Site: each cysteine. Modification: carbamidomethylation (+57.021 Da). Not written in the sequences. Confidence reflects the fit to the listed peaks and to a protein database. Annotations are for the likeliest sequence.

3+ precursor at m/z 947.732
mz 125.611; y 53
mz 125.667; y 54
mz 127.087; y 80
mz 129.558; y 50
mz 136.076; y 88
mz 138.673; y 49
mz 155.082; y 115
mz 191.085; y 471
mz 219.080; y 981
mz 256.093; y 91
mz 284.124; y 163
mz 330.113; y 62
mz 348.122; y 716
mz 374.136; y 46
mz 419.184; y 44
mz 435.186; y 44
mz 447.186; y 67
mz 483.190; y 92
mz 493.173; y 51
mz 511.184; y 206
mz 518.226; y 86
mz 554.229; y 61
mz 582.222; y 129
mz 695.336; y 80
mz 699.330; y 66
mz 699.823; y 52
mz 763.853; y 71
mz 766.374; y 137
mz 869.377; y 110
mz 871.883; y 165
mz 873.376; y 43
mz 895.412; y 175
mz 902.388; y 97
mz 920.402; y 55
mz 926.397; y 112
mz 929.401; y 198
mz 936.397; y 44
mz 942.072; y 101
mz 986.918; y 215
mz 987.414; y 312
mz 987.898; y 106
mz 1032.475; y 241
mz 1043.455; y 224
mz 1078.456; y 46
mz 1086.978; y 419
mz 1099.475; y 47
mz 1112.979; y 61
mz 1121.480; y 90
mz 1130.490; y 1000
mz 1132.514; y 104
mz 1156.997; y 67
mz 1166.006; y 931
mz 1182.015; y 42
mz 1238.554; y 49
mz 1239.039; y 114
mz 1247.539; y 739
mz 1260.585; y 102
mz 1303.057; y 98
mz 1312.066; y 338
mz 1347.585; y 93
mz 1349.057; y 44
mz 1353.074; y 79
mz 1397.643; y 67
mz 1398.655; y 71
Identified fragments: {"y3": 419.184, "y5": 695.336, "y6": 766.374, "y7": 895.412, "y8": 1032.475, "y10": 1260.585, "y11": 1397.643, "y11^2": 699.330, "y12^2": 763.853, "y14^2": 871.883, "y15^2": 929.401, "y16^2": 986.918, "y17^2": 1043.455, "y18^2": 1086.978, "y19^2": 1130.490, "y20^2": 1166.006, "y21^2": 1247.539, "y22^2": 1312.066, "y23^2": 1347.585, "b2": 219.080, "b3": 348.122, "b4": 511.184, "b5": 582.222, "b8": 869.377, "y15-H2O^2": 920.402, "y18-NH3^2": 1078.456, "y19-H2O^2": 1121.480, "y20-H2O^2": 1156.997, "y21-H2O^2": 1238.554, "y21-NH3^2": 1239.039, "y22-H2O^2": 1303.057, "b2-CH4SO": 155.082, "b3-CH4SO": 284.124, "b3-H2O": 330.113, "b4-CH4SO": 447.186, "b4-H2O": 493.173, "b5-CH4SO": 518.226, "a2": 191.085, "a4": 483.190, "a5": 554.229, "parent-CH4SO^3": 926.397, "parent-NH3^3": 942.072, "internal AEYA": 435.186, "Imm-Y": 136.076, "y16^2 M+1": 987.414, "y11 M+1": 1398.655}
Top hit: M[Oxidation]AEYASSLDDSEEHEVHEAYLRED 99%
Mods: oxidation on M1
Molecular formula: C118H173N31O49S
Bonds covered: 18 of 23
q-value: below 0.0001

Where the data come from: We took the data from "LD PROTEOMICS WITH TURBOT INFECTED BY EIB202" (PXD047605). Taxon: Scophthalmus maximus. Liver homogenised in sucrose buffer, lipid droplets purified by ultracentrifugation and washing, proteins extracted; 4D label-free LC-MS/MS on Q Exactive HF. Recorded for this sample: material: liver lipid droplets; time: 48 hours post-injection; treatment: PBS injection (control). Enzymatic digestion was performed using trypsin. MS/MS on Q Exactive HF, fragmentation by HCD.